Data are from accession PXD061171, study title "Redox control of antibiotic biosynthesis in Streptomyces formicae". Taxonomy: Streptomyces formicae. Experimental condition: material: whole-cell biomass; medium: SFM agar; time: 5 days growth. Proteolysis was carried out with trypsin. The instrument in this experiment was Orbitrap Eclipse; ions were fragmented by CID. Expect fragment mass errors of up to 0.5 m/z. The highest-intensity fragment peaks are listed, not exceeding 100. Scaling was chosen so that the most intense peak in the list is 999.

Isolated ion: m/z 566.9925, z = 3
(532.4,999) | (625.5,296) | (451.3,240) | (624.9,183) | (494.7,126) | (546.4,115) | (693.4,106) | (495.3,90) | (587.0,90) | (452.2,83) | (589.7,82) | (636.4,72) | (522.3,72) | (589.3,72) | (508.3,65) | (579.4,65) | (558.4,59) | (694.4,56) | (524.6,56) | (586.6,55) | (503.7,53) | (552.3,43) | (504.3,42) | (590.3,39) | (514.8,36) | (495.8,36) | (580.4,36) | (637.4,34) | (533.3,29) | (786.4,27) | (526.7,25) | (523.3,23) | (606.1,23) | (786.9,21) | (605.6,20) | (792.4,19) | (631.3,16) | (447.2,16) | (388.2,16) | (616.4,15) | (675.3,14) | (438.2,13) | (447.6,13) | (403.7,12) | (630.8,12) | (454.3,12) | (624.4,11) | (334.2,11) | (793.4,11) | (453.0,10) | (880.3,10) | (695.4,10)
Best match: [+304.2071]-ASGNSATIGGGAK[+304.2071] (probable, 90%)
Mods: a TMTpro tag on the N-terminus and a TMTpro tag on K13
Formula: C59[13C]14H125N17[15N]4O24
Error: -0.0 ppm
Explained intensity: 59%
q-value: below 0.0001
Protein match: FAD-linked oxidoreductase family (KY5_3818, A0A291QBF2)
Protein positions: 153-165
Taxon: Streptomyces formicae
Observed mass: 1697.956 Da
Order not shown by the fragments: A1-I8
Assignments:
* 451.3 = y1
* 452.2 = y1 iso1
* 494.7 = b8-H2O^2+
* 503.7 = b8^2+
* 522.3 = y2
* 532.4 = b9^2+
* 579.4 = y3
* 589.3 = b11^2+
* 624.9 = b12^2+
* 636.4 = y4
* 637.4 = y4 iso1
* 693.4 = y5
* 694.4 = y5 iso1